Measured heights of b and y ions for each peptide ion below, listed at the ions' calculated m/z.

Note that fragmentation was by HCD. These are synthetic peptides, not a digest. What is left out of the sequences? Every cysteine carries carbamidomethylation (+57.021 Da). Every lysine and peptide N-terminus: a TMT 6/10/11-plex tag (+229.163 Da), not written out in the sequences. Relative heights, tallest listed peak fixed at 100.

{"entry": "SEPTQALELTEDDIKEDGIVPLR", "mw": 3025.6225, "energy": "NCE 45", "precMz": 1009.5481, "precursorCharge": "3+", "mzs": [175.119, 288.203, 317.202, 385.256, 446.245, 484.324, 543.298, 628.382, 644.345, 654.430, 684.924, 742.438, 769.457, 772.404, 843.441, 898.499, 956.525, 1085.568, 1198.652, 1255.757, 1368.841, 1483.868], "intensities": [45, 3, 39, 29, 58, 9, 7, 4, 12, 100, 7, 3, 11, 33, 34, 7, 8, 8, 4, 6, 7, 4], "annotation": ["y1", "y2", "b1", "y3", "b2", "y4", "b3", "y9++", "b4", "y6", "y10++", "y11++", "y7", "b5", "b6", "y8", "b7", "b8", "b9", "y9", "y10", "y11"]}

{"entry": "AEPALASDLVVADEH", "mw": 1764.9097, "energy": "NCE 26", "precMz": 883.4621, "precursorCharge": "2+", "mzs": [156.077, 285.119, 301.207, 400.146, 430.250, 471.183, 570.252, 598.340, 669.320, 711.424, 869.493, 897.431, 984.520, 1055.500, 1097.604, 1196.672, 1295.741, 1336.674, 1366.778, 1481.805, 1610.848], "intensities": [100, 46, 10, 39, 48, 62, 38, 7, 7, 13, 4, 2, 21, 3, 13, 22, 16, 8, 7, 9, 8], "annotation": ["y1", "y2", "b1", "y3", "b2", "y4", "y5", "b4", "y6", "b5", "b7", "y8", "b8", "y10", "b9", "b10", "b11", "y13", "b12", "b13", "b14"]}

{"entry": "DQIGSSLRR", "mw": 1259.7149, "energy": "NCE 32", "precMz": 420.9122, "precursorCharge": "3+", "mzs": [175.119, 222.656, 266.172, 309.688, 331.220, 338.198, 345.197, 394.741, 444.304, 458.770, 473.256, 531.336, 543.809, 586.340, 618.368, 643.361, 675.390, 730.393, 788.474, 817.425, 930.509], "intensities": [39, 3, 4, 5, 2, 9, 28, 5, 2, 41, 100, 4, 23, 9, 5, 12, 13, 3, 1, 4, 2], "annotation": ["y1", "y3++", "y4++", "y5++", "y2", "y6++", "b1", "y7++", "y3", "y8++", "b2", "y4", "b8++", "b3", "y5", "b4", "y6", "b5", "y7", "b6", "b7"]}

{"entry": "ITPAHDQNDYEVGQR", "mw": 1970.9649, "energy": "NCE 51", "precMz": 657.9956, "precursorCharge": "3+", "mzs": [175.119, 303.178, 343.254, 360.199, 375.229, 432.742, 444.302, 459.267, 496.772, 541.355, 588.310, 611.307, 612.392, 749.451, 751.373, 864.478, 866.400, 980.443, 1108.502], "intensities": [64, 3, 71, 11, 1, 9, 100, 19, 1, 8, 6, 1, 67, 1, 15, 1, 2, 2, 2], "annotation": ["y1", "y2", "b1", "y3", "b5++", "b6++", "b2", "y4", "b7++", "b3", "y5", "b9++", "b4", "b5", "y6", "b6", "y7", "y8", "y9"]}

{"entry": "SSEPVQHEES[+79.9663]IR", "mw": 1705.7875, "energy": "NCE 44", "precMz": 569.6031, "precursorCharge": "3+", "mzs": [175.119, 288.203, 317.202, 404.234, 533.277, 630.330, 729.398, 857.457], "intensities": [68, 13, 13, 19, 100, 17, 15, 7], "annotation": ["y1", "y2", "b1", "b2", "b3", "b4", "b5", "b6"]}

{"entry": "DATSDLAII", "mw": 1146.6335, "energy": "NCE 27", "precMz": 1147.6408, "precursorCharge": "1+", "mzs": [345.197, 416.234, 517.282, 604.314, 719.341, 832.425, 903.462, 1016.546], "intensities": [11, 7, 12, 7, 67, 46, 100, 93], "annotation": ["b1", "b2", "b3", "b4", "b5", "b6", "b7", "b8"]}

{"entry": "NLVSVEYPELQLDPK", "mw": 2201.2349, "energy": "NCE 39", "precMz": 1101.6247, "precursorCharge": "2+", "mzs": [344.213, 376.276, 457.297, 473.328, 556.366, 588.355, 643.398, 701.440, 742.466, 871.509, 1034.572, 1168.677, 1260.667], "intensities": [35, 14, 33, 100, 25, 3, 26, 1, 10, 24, 7, 1, 1], "annotation": ["b1", "y1", "b2", "y2", "b3", "y3", "b4", "y4", "b5", "b6", "b7", "y8", "b9"]}

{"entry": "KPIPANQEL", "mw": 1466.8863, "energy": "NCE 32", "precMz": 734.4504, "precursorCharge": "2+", "mzs": [132.102, 261.145, 389.203, 447.812, 483.331, 503.246, 540.352, 587.428, 604.382, 668.903, 671.336, 684.481, 797.565, 881.473, 965.655, 1079.698, 1207.756], "intensities": [4, 1, 3, 3, 14, 2, 33, 44, 68, 100, 33, 3, 38, 9, 7, 9, 2], "annotation": ["y1", "y2", "y3", "b4++", "b5++", "y4", "b6++", "b1", "b7++", "b8++", "y6", "b2", "b3", "y8", "b5", "b6", "b7"]}

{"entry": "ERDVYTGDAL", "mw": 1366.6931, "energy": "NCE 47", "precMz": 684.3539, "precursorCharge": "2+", "mzs": [132.102, 203.139, 359.213, 446.740, 497.264, 515.314, 525.775, 583.288, 630.341, 729.409, 892.473, 1050.542, 1165.569], "intensities": [100, 39, 39, 23, 13, 19, 23, 71, 48, 13, 10, 6, 19], "annotation": ["y1", "y2", "b1", "b5++", "b6++", "b2", "b7++", "b8++", "b3", "b4", "b5", "b7", "b8"]}

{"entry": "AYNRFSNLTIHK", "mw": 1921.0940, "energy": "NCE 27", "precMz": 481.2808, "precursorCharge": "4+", "mzs": [257.171, 301.207, 313.713, 364.237, 367.711, 376.276, 420.779, 464.271, 477.800, 484.761, 513.335, 516.282, 521.316, 541.783, 578.314, 594.851, 598.325, 626.419, 648.849, 705.391, 727.466, 1296.690], "intensities": [100, 1, 12, 3, 5, 54, 2, 2, 2, 3, 65, 11, 5, 37, 1, 4, 33, 10, 80, 45, 2, 1], "annotation": ["y2++", "b1", "y3++", "y4++", "b4++", "y1", "y5++", "b2", "y6++", "b6++", "y2", "b11+++", "y7++", "b7++", "b3", "y8++", "b8++", "y3", "b9++", "b10++", "y4", "b9"]}